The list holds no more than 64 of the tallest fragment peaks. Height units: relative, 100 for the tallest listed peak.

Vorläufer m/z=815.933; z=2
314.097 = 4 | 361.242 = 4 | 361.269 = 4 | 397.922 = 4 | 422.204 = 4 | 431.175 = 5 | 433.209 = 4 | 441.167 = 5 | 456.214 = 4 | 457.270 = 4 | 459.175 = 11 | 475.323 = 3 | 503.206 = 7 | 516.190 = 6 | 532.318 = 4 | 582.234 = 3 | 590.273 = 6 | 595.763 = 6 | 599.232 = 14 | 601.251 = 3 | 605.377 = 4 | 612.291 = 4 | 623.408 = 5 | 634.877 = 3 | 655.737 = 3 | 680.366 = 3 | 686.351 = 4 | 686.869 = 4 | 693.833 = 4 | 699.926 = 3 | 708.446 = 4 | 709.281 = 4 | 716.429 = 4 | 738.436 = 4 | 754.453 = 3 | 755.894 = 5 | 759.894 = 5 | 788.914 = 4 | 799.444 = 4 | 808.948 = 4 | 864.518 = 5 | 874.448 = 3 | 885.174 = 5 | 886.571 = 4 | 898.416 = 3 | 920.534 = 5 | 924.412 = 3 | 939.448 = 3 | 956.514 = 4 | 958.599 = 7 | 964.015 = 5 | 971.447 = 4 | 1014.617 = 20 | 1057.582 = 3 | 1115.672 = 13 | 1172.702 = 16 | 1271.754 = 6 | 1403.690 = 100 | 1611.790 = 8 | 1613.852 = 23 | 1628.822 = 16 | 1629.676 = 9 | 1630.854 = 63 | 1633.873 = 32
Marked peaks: 361.242 (y2 +K[hydroxyisobutyryl]K), 886.571 (y7), 1014.617 (y9 +GA), 1115.672 (y10 +T), 1172.702 (y11 +G), 1271.754 (y12 +V), 459.175 (b4), 516.190 (b5 +G), 441.167 (b4-H2O), 599.232 (b6-H2O), 431.175 (a4), 1630.854 (prec)
Interpretation: EDDVGTGAGLLEIK[hydroxyisobutyryl]K - 25%; or EDDVGTGAGLLEIKK[hydroxyisobutyryl] - 15%
The doubt is over which residue is modified.
Precursor neutral mass: 1629.851 Da

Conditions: Origin (species): Mus musculus. Recorded for this sample: material: kidney. The protease here was trypsin. The instrument used was timsTOF Pro. Fragment m/z values are singly charged equivalents where a charge could be assigned, and as recorded otherwise.